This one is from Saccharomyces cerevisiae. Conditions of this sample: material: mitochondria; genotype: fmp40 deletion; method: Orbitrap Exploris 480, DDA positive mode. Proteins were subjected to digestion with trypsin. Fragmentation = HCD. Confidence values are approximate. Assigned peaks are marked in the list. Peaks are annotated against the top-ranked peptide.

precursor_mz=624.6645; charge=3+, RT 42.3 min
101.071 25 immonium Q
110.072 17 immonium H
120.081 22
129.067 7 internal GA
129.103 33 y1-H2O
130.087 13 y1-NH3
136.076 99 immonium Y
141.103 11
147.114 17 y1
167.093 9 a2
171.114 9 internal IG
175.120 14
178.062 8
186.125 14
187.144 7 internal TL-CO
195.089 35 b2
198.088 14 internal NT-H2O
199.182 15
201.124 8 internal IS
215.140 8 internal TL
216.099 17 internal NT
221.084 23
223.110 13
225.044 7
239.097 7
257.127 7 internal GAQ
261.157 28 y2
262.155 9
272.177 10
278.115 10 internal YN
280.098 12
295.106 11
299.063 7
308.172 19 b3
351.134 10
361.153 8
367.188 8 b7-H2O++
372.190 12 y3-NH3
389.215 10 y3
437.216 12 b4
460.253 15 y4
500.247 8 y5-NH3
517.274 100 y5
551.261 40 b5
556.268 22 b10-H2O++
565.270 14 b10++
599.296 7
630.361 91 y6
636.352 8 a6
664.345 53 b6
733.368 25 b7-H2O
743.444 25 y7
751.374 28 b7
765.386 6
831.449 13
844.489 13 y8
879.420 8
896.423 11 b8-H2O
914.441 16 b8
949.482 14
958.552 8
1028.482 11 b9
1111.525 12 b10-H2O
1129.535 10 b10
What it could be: {"GHLENISYNTLIGAQNK": 0.99}
PTMs: none
Formula: C81H130N24O27
Monoisotopic mass: 1870.9537 Da
Precursor mass error: +9.6 ppm
Cleavages seen: 15 of 16
Taxon: Saccharomyces cerevisiae
Observed mass: 1870.972 Da
Order not shown by the fragments: G1-H2